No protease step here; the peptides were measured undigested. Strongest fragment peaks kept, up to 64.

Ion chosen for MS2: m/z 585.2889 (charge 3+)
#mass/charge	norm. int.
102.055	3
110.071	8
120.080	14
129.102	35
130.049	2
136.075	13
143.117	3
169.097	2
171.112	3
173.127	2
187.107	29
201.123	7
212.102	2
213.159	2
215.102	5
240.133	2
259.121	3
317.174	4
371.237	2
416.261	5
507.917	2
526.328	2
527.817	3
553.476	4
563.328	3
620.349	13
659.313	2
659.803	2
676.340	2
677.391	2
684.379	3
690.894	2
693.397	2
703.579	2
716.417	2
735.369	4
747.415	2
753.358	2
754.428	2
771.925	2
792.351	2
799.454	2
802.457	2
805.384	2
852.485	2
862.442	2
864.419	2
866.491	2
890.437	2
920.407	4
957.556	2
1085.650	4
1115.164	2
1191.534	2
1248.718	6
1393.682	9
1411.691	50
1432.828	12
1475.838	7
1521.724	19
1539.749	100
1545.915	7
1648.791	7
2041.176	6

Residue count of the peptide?
Its length is 14 residues.

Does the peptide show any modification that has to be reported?
None to report.

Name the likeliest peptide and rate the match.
{"DVQYRLDEDGFLRQ": 0.99}

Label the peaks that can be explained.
{"102.055": "imm. E", "120.080": "imm. F", "130.049": "y1-NH3", "136.075": "imm. Y", "187.107": "a2", "215.102": "b2", "416.261": "y3", "563.328": "y4", "620.349": "y5", "735.369": "y6", "862.442": "a7", "864.419": "y7", "890.437": "b7", "1191.534": "b10", "1393.682": "y11-H2O", "1411.691": "y11", "1539.749": "y12"}

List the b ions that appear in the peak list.
b2, b7 and b10.

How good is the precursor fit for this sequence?
Expected m/z 585.2883; deviation +1.0 ppm.